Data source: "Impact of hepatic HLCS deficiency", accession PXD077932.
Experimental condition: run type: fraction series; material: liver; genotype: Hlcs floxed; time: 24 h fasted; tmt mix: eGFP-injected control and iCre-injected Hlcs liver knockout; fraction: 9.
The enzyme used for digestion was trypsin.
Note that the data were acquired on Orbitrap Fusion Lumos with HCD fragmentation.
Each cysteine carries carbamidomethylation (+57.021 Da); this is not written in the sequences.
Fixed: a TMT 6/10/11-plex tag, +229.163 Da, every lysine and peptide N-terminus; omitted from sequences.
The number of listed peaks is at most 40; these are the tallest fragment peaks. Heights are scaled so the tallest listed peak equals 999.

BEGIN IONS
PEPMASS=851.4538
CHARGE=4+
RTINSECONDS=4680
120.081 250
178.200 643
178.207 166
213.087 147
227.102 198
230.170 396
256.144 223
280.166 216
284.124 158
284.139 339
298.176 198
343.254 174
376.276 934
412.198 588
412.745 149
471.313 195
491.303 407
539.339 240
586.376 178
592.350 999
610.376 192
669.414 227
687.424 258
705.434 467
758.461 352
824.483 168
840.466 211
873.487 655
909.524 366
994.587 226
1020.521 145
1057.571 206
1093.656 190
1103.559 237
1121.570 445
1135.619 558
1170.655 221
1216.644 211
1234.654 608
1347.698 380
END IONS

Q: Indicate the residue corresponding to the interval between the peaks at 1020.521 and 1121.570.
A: gap=101.049; residue=threonine (T); residue mass=101.048

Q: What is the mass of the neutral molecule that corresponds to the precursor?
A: The neutral mass is 3401.786 Da, from (m/z − 1.00728) × 4.

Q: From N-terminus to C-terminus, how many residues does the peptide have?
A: Number of residues: 27.

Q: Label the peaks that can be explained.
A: 376.28 -> y1 | 491.30 -> y2 | 592.35 -> y3 | 705.43 -> y4 | 909.52 -> y6 | 1135.62 -> y8 | 1347.70 -> y10 | 343.25 -> b1 | 586.38 -> b4 | 687.42 -> b5 | 758.46 -> b6 | 873.49 -> b7 | 1020.52 -> b8 | 1121.57 -> b9 | 1234.65 -> b10 | 669.41 -> b5-H2O | 1057.57 -> b9-CH4SO | 1103.56 -> b9-H2O | 1170.66 -> b10-CH4SO | 1216.64 -> b10-H2O | 213.09 -> internal-PD | 227.10 -> internal-PE | 256.14 -> internal-PW-CO | 280.17 -> internal-PVT-H2O | 284.12 -> internal-PEG | 284.14 -> internal-PW | 298.18 -> internal-PVT | 412.20 -> internal-PWQ | 120.08 -> imm(F) | 230.17 -> tag ion

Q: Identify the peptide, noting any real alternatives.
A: LVGSTADM[Oxidation]TLPWQPVTLPDPEGFLTDK
Match confidence: 99%
Lower-ranked matches: n/a

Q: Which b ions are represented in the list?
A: b1, b4, b5, b6, b7, b8, b9 and b10.